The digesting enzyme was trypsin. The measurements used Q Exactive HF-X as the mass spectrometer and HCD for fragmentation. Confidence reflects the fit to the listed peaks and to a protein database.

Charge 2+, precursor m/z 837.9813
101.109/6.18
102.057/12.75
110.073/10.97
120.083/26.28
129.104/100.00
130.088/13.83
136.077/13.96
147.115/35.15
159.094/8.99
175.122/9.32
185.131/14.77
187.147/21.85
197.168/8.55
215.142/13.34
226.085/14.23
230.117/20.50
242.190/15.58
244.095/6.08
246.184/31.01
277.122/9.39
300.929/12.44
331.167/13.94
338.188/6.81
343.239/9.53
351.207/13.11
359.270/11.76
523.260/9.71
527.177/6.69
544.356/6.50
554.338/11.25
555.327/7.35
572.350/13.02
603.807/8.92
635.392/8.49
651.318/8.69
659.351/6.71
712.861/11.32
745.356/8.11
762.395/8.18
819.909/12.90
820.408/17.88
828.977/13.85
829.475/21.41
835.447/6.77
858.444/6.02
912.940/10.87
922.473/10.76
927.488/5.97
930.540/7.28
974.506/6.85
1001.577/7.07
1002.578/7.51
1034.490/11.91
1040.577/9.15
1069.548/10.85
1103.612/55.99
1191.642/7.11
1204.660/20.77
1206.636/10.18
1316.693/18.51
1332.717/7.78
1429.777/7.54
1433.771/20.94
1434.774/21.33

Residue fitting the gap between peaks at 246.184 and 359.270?
The spacing of 113.086 matches leucine or isoleucine (L/I), whose residue mass is 113.084.

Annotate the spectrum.
a1 at 101.11, Imm-E at 102.06, Imm-F at 120.08, y1-H2O at 129.10, y1-NH3 at 130.09, y1 at 147.12, b2 at 242.19, y2 at 246.18, TQT internal at 331.17, b3 at 343.24, y3 at 359.27, a5 at 544.36, b5-H2O at 554.34, b5-NH3 at 555.33, b5 at 572.35, prec-H2O++ at 828.98, prec-NH3++ at 829.48, b8 at 927.49, b9 at 1040.58, y9 at 1103.61, y10 at 1204.66, b11 at 1316.69, y11 at 1332.72, b12 at 1429.78, y12 at 1433.77, y12 M+1 at 1434.77

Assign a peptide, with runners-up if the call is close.
KITQTPEEIFEIVK (confidence 99%)